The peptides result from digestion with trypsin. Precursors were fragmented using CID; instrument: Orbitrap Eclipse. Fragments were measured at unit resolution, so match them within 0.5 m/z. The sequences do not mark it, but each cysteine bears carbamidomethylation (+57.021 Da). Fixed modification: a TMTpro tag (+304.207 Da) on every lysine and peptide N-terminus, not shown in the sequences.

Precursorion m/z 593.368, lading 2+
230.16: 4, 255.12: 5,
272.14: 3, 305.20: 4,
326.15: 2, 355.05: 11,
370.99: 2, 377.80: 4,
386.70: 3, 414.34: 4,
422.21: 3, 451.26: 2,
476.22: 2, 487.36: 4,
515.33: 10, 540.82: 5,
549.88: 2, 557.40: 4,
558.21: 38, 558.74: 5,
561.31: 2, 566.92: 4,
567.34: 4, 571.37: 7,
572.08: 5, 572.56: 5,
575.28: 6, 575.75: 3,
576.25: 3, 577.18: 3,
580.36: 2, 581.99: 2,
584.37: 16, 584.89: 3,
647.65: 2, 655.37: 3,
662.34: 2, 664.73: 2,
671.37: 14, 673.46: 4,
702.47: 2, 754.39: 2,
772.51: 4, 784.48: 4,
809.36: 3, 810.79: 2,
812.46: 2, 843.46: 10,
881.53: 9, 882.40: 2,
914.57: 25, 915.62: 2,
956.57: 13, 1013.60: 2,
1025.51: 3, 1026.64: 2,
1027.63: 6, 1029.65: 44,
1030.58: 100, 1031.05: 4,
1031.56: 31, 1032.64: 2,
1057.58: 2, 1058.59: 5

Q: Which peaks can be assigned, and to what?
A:
m/z 272.14: y2+ +PR
m/z 414.34: y4+ +AA
m/z 671.37: y7+ +GTV
m/z 784.48: y8+ +I
m/z 515.33: b2+ +PI
m/z 673.46: b4+ +GT
m/z 772.51: b5+ +V
m/z 843.46: b6+ +A
m/z 914.57: b7+ +A
m/z 255.12: y2-NH3+
m/z 326.15: y3-NH3+
m/z 655.37: b4-H2O+
m/z 754.39: b5-H2O+
m/z 487.36: a2+
m/z 584.37: prec-H2O++
m/z 915.62: b7+ isotope

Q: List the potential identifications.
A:
1) PIGTVAAPR: confident